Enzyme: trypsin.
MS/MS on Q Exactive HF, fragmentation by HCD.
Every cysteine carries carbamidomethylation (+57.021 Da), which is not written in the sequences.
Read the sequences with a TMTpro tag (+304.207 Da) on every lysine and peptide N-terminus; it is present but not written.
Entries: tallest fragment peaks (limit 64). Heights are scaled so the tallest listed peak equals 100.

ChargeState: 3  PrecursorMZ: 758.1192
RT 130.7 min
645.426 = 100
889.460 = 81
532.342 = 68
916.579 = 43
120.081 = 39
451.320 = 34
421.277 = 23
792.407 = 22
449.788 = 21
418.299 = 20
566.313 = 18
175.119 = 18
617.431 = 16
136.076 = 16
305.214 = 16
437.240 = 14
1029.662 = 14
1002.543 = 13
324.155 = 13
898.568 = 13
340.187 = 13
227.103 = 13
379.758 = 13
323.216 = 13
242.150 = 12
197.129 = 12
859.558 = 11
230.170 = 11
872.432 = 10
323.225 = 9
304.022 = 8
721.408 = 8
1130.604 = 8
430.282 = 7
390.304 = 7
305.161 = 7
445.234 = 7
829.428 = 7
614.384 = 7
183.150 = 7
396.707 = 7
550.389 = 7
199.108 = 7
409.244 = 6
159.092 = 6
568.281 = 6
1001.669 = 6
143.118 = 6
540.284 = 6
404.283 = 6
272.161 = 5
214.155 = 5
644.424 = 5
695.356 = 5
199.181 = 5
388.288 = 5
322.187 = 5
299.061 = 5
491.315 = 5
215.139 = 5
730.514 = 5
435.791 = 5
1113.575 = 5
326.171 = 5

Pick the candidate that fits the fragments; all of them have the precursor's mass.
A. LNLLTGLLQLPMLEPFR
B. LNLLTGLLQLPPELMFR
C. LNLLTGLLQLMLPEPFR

The answer is B. Compare the matched b and y ions: 14 for A, 16 for B and 12 for C.

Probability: 99%
Fragment annotation: 645.43 b3, 889.46 y7, 532.34 b2, 916.58 b6, 120.08 Imm-F, 792.41 y6, 418.30 b1, 566.31 y4, 175.12 y1, 617.43 a3, 305.21 intact tag, 437.24 LPPE internal, 1029.66 b7, 1002.54 y8, 324.16 PPE internal, 898.57 b6-18, 340.19 PEL internal, 227.10 PE internal, 242.15 LQ internal, 197.13 LT-18 internal, 859.56 b5, 872.43 y7-17, 1130.60 y9, 390.30 a1, 305.16 y2-17, 445.23 y7(2+), 396.71 y6(2+), 199.11 PE-28 internal, 568.28 PPELM internal, 1001.67 a7, 272.16 LTG internal, 214.16 LQ-28 internal, 695.36 y5, 322.19 y2, 215.14 LT internal, 1113.58 y9-17